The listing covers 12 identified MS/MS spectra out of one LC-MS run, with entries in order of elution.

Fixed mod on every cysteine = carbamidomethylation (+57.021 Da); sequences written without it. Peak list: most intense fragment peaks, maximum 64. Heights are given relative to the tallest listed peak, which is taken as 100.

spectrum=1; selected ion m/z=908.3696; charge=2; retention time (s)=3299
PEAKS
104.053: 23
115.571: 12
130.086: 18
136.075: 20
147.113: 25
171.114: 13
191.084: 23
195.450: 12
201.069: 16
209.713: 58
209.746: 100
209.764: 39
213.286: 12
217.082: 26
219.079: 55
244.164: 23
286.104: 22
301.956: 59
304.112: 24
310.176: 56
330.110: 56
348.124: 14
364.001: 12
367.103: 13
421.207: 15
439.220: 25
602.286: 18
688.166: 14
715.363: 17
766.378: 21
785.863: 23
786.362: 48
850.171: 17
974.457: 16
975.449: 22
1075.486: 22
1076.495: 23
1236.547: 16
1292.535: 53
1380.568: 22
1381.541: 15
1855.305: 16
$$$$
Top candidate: MSESSGCTGSDLYEYK isolated at M+2
Match confidence: secure, 99%
Molecular formula: C74H112N18O31S2 | Stretches of unproven order: M1-S2, G6-C7, G9-D11
Peaks accounted for:
147.113: y1
310.176: y2
439.220: y3
602.286: y4
715.363: y5
974.457: y8
1075.486: y9
1292.535: y11
219.079: b2
348.124: b3
130.086: y1-NH3
421.207: y3-H2O
201.069: b2-H2O
330.110: b3-H2O
191.084: a2
217.082: internal SE
286.104: internal SES-H2O
304.112: internal SES
104.053: immonium M
136.075: immonium Y
1076.495: y9 13C

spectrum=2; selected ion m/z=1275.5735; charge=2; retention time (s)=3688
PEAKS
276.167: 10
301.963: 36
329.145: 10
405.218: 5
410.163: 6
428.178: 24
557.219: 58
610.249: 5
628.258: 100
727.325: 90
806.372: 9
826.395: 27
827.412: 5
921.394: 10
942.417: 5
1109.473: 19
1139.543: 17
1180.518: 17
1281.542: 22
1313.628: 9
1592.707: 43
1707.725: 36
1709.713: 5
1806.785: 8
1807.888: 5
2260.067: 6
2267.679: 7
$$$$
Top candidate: QSTQEAVVDPDVTATSN[Deamidated]GDASAETR
Match confidence: probable, 85%
Molecular formula: C101H164N30O47 | Stretches of unproven order: Q1-V7, P10-V12, T15-S16, G18-E23, T24-R25
Peaks accounted for:
276.167: y2
806.372: y8
921.394: y9
1109.473: y11
1180.518: y12
1281.542: y13
1592.707: y16
1707.725: y17
1806.785: y18
428.178: b4-NH3
557.219: b5-NH3
628.258: b6-NH3
727.325: b7-NH3
826.395: b8-NH3
329.145: internal QEA

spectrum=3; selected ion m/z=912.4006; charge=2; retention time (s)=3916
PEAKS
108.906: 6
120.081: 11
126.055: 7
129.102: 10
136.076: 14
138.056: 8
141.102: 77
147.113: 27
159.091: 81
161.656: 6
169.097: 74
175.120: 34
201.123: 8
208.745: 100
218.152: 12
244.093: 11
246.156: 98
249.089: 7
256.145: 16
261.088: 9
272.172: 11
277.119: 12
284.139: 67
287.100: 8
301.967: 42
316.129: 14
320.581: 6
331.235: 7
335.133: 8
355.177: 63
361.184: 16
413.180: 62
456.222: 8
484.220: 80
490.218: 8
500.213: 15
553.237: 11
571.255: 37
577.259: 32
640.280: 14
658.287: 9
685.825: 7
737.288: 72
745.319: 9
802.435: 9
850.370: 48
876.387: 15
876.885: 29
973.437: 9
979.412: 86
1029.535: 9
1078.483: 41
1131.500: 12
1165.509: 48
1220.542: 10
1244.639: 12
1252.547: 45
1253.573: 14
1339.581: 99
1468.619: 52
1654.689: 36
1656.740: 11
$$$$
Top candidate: APWESSSVEICSEDAR isolated at M+1
Match confidence: secure, 99%
Molecular formula: C75H115N21O30S | Stretches of unproven order: none
Peaks accounted for:
175.120: y1
246.156: y2
361.184: y3
490.218: y4
577.259: y5
737.288: y6
850.370: y7
979.412: y8
1078.483: y9
1165.509: y10
1252.547: y11
1339.581: y12
1468.619: y13
1654.689: y14
876.387: y15(2+)
169.097: b2
355.177: b3
484.220: b4
571.255: b5
658.287: b6
745.319: b7
973.437: b9
553.237: b5-H2O
640.280: b6-H2O
141.102: a2
456.222: a4
256.145: internal PW-CO
284.139: internal PW
316.129: internal WE
413.180: internal PWE
500.213: internal PWES
159.091: immonium W
876.885: y15(2+) 13C

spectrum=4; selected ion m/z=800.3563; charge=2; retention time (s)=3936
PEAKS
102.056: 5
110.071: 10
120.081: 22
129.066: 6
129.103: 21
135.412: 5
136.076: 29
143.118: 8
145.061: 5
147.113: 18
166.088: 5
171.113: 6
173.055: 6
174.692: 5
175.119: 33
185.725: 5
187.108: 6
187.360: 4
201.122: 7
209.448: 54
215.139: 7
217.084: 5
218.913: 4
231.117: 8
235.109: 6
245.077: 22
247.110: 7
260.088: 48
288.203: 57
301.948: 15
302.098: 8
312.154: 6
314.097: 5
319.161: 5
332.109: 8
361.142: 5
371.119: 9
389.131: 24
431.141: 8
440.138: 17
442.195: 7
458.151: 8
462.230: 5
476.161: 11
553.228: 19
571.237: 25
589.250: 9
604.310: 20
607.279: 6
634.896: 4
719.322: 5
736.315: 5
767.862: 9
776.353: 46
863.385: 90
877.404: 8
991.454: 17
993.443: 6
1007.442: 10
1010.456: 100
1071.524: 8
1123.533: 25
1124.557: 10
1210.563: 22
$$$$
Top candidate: SGDESLFSGDNSDIR isolated at M+1
Match confidence: secure, 99%
Molecular formula: C64H99N19O29 | Stretches of unproven order: S1-G2, N11-D13
Peaks accounted for:
175.119: y1
288.203: y2
604.310: y5
719.322: y6
776.353: y7
863.385: y8
1010.456: y9
1123.533: y10
1210.563: y11
145.061: b2
260.088: b3
389.131: b4
476.161: b5
589.250: b6
736.315: b7
371.119: b4-H2O
458.151: b5-H2O
571.237: b6-H2O
173.055: internal GD
201.122: internal SL
217.084: internal ES
235.109: internal FS
245.077: internal DE
302.098: internal GDE
314.097: internal DES-H2O
332.109: internal DES
102.056: immonium E
120.081: immonium F

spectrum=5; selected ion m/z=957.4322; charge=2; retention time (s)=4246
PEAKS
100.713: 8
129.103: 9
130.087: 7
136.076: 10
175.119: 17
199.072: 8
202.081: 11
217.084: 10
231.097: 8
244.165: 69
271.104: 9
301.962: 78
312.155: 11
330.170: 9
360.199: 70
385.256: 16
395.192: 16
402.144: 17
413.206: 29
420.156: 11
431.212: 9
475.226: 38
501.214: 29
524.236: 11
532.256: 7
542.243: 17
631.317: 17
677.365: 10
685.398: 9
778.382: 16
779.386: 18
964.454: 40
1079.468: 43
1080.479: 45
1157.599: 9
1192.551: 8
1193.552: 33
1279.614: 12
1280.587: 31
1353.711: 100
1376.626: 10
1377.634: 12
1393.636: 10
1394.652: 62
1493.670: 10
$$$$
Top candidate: MSNSVNSLDGEFGVDGQR isolated at M+2
Match confidence: secure, 99%
Molecular formula: C77H122N24O31S | Stretches of unproven order: M1-S4, G10-E11, G13-V14, G16-Q17
Peaks accounted for:
175.119: y1
360.199: y3
475.226: y4
631.317: y6
778.382: y7
964.454: y9
1079.468: y10
1192.551: y11
1279.614: y12
1393.636: y13
420.156: b4
1376.626: y13-NH3
402.144: b4-H2O
501.214: b5-H2O
779.386: y7 13C
1080.479: y10 13C
1193.552: y11 13C
1377.634: y13-NH3 13C

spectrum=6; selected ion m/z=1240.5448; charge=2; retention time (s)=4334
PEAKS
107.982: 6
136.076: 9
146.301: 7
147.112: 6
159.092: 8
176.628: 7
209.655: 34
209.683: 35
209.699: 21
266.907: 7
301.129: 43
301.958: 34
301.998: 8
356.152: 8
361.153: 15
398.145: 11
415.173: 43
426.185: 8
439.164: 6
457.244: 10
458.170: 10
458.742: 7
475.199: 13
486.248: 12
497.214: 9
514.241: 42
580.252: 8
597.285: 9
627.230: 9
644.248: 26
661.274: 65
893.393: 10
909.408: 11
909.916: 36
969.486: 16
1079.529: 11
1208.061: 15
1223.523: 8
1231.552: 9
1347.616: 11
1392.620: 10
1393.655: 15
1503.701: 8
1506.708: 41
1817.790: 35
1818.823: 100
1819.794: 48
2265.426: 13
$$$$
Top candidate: WNNVM[Oxidation]PPCAPTDLNHEEFYK isolated at M+2
Match confidence: probable, 90%
Molecular formula: C110H156N28O34S2 | Stretches of unproven order: W1-N2, P6-E17, F18-Y19
Peaks accounted for:
147.112: y1
457.244: y3
1817.790: y15
909.408: y15(2+)
301.129: b2
415.173: b3
514.241: b4
661.274: b5
398.145: b3-NH3
497.214: b4-NH3
644.248: b5-NH3
486.248: a4
361.153: internal NVM[Oxidation]
475.199: internal NNVM[Oxidation]
136.076: immonium Y
159.092: immonium W
909.916: y15(2+) 13C

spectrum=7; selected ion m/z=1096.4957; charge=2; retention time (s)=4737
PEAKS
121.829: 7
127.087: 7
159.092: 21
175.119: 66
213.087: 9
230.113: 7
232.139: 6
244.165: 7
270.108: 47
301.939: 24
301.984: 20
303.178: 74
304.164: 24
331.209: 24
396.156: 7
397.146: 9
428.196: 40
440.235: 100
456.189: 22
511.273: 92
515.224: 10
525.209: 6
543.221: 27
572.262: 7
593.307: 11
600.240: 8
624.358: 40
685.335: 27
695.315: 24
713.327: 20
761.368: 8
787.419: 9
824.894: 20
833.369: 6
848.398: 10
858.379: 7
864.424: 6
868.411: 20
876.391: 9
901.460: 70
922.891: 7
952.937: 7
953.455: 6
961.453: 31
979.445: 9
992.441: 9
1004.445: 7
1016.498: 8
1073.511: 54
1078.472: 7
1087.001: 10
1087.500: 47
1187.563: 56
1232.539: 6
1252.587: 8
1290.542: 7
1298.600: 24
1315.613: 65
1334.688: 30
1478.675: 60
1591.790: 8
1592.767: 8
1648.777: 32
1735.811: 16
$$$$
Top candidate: GPDWSGLYQNGDNYLAHQR isolated at M+1
Match confidence: secure, 99%
Molecular formula: C96H135N29O31 | Stretches of unproven order: G1-D3
Peaks accounted for:
175.119: y1
303.178: y2
440.235: y3
511.273: y4
624.358: y5
787.419: y6
901.460: y7
1016.498: y8
1073.511: y9
1187.563: y10
1315.613: y11
1478.675: y12
1648.777: y14
824.894: y14(2+)
1735.811: y15
868.411: y15(2+)
961.453: y16(2+)
270.108: b3
456.189: b4
543.221: b5
600.240: b6
713.327: b7
876.391: b8
1004.445: b9
1290.542: b12
1298.600: y11-NH3
952.937: y16-NH3(2+)
525.209: b5-H2O
695.315: b7-H2O
858.379: b8-H2O
127.087: a2
428.196: a4
515.224: a5
848.398: a8
1087.001: p-H2O(2+)
213.087: internal PD
159.092: immonium W
1087.500: p-H2O(2+) 13C

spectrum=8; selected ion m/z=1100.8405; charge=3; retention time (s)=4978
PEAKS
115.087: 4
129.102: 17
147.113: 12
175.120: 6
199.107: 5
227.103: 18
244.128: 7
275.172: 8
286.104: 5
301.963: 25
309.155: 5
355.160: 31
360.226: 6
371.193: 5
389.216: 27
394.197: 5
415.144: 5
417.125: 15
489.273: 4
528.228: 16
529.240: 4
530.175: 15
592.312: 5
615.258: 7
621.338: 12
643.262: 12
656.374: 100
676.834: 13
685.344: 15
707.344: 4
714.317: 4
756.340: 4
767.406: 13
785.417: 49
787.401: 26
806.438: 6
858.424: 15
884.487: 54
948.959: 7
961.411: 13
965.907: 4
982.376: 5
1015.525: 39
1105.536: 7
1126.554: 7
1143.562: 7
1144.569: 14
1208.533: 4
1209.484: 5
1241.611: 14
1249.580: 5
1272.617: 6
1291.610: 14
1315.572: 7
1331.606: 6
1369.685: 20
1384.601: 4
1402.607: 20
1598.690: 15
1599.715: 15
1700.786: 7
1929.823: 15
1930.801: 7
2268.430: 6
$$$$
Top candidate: AAIDGCDGVFHTASPVTDDPEQMVEPAVNGAK isolated at M+2
Match confidence: probable, 90%
Molecular formula: C139H216N38O51S2 | Stretches of unproven order: A1-D4, G5-A13, P15-V16, E21-Q22, P26-V28, G30-A31
Peaks accounted for:
147.113: y1
275.172: y3
389.216: y4
656.374: y7
785.417: y8
884.487: y9
1015.525: y10
1272.617: y12
1369.685: y13
685.344: y13(2+)
1599.715: y15
1700.786: y16
948.959: y18(2+)
371.193: b4
1315.572: b13
1402.607: b14
1929.823: b19
129.102: y1-H2O
767.406: y8-H2O
1126.554: y11-NH3
676.834: y13-NH3(2+)
1384.601: b14-H2O
115.087: a2
199.107: internal PE-CO
227.103: internal PE
355.160: internal PEQ
528.228: internal PVTDD
714.317: internal PEQMVE

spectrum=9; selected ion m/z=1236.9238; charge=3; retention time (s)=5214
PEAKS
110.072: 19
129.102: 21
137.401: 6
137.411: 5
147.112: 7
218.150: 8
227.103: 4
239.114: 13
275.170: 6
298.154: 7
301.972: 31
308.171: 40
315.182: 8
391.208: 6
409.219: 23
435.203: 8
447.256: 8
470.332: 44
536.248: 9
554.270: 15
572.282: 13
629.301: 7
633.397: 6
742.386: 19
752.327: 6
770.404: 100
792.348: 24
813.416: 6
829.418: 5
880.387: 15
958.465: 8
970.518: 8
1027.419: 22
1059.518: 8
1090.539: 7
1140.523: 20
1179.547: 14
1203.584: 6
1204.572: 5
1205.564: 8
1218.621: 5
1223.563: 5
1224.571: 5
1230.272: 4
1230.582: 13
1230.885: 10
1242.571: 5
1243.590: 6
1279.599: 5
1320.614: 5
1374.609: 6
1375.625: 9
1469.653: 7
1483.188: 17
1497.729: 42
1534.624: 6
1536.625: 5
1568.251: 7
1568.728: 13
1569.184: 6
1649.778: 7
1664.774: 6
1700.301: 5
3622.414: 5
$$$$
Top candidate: VAHTYGLSETYGPSTVCAWKPEWDSLPPETQAK isolated at M+3
Match confidence: secure, 99%
Molecular formula: C167H245N41O53S | Stretches of unproven order: V1-H3, Y11-G12, P13-W19, P21-D24, S25-L26, P27-E29, T30-Q31
Peaks accounted for:
147.112: y1
218.150: y2
447.256: y4
770.404: y7
970.518: y9
1497.729: y13
813.416: y14(2+)
308.171: b3
409.219: b4
572.282: b5
629.301: b6
742.386: b7
829.418: b8
958.465: b9
1059.518: b10
1279.599: b12
129.102: y1-H2O
1205.564: y21-NH3(2+)
391.208: b4-H2O
554.270: b5-H2O
1204.572: b11-H2O
227.103: internal PE
239.114: internal HT
315.182: internal WK
110.072: immonium H

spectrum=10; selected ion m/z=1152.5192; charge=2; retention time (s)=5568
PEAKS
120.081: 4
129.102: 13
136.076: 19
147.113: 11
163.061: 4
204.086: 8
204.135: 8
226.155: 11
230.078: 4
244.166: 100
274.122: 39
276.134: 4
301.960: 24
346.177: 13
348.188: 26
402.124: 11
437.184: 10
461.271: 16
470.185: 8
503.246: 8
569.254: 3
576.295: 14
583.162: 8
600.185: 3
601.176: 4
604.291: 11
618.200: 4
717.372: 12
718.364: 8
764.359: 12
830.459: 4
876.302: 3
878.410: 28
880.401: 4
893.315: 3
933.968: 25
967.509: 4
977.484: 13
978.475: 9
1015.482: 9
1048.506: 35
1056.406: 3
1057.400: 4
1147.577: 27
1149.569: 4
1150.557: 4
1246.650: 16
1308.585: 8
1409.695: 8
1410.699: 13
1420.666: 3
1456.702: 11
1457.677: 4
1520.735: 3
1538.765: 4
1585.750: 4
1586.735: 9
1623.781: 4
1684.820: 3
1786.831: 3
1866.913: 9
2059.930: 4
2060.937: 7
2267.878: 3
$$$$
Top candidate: NDGDSEFQYVVAVNGMDIGSGK isolated at M+2
Match confidence: secure, 99%
Molecular formula: C97H148N26O37S | Stretches of unproven order: N1-D2, G3-D4, S5-E6, F7-Q8, G15-M16, G19-S20
Peaks accounted for:
147.113: y1
204.135: y2
348.188: y4
461.271: y5
576.295: y6
764.359: y8
878.410: y9
977.484: y10
1048.506: y11
1147.577: y12
1246.650: y13
1409.695: y14
1684.820: y16
230.078: b2
402.124: b4
618.200: b6
893.315: b8
1056.406: b9
129.102: y1-H2O
1520.735: y15-NH3
600.185: b6-H2O
601.176: b6-NH3
876.302: b8-NH3
120.081: immonium F
136.076: immonium Y
1057.400: b9 13C
1410.699: y14 13C

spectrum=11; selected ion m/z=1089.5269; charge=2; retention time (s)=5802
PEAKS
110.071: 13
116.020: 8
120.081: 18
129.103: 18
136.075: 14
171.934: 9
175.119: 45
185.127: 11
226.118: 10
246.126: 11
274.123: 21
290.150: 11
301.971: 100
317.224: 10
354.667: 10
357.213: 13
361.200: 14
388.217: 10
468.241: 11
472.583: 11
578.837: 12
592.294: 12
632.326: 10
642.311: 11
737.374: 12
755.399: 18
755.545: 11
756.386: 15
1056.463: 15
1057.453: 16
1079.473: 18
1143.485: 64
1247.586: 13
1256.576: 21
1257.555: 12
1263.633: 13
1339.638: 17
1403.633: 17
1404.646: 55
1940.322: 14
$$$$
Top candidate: LAATESSIFISGYDNM[Oxidation]VWR isolated at M+2
Match confidence: probable, 90%
Molecular formula: C97H146N24O31S | Stretches of unproven order: L1-A2, A3-T4, E5-I8, G12-V17
Peaks accounted for:
175.119: y1
361.200: y2
1056.463: y8
1143.485: y9
1256.576: y10
1403.633: y11
185.127: b2
357.213: b4
1339.638: y11-CH4SO
468.241: b5-H2O
642.311: b7-H2O
755.399: b8-H2O
120.081: immonium F
136.075: immonium Y
1404.646: y11 13C

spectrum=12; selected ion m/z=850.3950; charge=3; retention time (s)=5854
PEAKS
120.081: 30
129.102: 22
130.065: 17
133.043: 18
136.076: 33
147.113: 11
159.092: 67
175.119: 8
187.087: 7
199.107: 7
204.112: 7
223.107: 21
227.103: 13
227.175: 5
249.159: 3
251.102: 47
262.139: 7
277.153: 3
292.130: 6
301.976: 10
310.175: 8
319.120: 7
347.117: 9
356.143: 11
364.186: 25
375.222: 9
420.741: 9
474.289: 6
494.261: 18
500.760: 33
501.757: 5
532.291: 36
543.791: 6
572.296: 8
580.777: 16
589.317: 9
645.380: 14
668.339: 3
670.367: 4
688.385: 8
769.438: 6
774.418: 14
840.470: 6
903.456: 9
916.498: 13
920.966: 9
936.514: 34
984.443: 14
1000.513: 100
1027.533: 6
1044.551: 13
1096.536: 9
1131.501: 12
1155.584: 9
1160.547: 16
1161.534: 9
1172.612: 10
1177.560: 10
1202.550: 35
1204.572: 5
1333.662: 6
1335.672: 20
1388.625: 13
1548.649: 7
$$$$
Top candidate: KVYGGDGGSYFAWCPEELPM[Oxidation]LR isolated at M+1
Match confidence: probable, 90%
Molecular formula: C115H166N28O34S2 | Stretches of unproven order: K1-Y10, P19-L21
Peaks accounted for:
175.119: y1
532.291: y4
645.380: y5
774.418: y6
903.456: y7
1000.513: y8
500.760: y8(2+)
1160.547: y9
580.777: y9(2+)
984.443: b10
1131.501: b11
1202.550: b12
1388.625: b13
1548.649: b14
936.514: y8-CH4SO
199.107: internal PE-CO
223.107: internal SY-CO
227.103: internal PE
251.102: internal SY
319.120: internal WC-CO
347.117: internal WC
356.143: internal PEE
120.081: immonium F
133.043: immonium C(cam)
136.076: immonium Y
159.092: immonium W

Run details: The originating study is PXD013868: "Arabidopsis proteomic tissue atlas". Sample origin: Arabidopsis thaliana. The sample: strain: Columbia-0; genotype: wild type. Protease for the digest: trypsin. Instrument and fragmentation method: Q Exactive HF, HCD.